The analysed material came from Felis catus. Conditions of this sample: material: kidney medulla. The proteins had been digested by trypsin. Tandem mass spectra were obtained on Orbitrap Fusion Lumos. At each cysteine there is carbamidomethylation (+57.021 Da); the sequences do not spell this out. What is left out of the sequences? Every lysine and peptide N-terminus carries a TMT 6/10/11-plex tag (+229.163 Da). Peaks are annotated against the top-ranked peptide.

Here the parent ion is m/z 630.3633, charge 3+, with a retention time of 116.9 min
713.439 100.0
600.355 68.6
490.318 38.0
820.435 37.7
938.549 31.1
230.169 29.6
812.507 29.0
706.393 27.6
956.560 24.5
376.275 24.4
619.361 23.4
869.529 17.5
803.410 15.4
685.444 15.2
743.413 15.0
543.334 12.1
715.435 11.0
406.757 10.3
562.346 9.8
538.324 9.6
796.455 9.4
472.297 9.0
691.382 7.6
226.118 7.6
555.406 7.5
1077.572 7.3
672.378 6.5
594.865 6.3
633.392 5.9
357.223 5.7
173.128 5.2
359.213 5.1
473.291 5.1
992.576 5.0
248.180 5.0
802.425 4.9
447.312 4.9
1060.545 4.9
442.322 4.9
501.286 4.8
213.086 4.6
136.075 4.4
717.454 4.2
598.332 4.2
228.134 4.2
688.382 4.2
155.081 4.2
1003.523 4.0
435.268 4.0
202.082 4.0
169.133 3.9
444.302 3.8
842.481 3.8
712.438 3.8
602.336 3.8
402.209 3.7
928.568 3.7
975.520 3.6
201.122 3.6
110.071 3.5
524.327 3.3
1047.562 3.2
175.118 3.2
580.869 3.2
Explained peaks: 376.275 is y1 +K, 490.318 is y2 +N, 619.361 is y3 +E, 706.393 is y4 +S, 820.435 is y5 +N, 1077.572 is y8 +GSL, 359.213 is b1 +E, 472.297 is b2 +L, 543.334 is b3 +A, 600.355 is b4 +G, 713.439 is b5 +I, 812.507 is b6 +V, 869.529 is b7 +G, 956.560 is b8 +S, 473.291 is y2-17, 602.336 is y3-17, 688.382 is y4-18, 802.425 is y5-18, 803.410 is y5-17, 402.209 is y5-17^2, 1003.523 is y7-17, 1060.545 is y8-17, 938.549 is b8-18, 444.302 is a2, 685.444 is a5, 928.568 is a8, 173.128 is internal SL-28, 201.122 is internal SL, 202.082 is internal NS, 228.134 is internal LN, 230.169 is intact tag
Assignment: ELAGIVGSLNSENK
Confidence in the match: 0.99
Molecular formula: C76[13C]8H143N19[15N]2O27
Precursor mass error: +0.5 ppm
Matched intensity: 75%
Protein match: THUMP domain-containing protein (THUMPD1, A0ABI7YZD9)
Species: Felis catus
Precursor neutral mass: 1888.068 Da
Order not fixed by the main ion series: none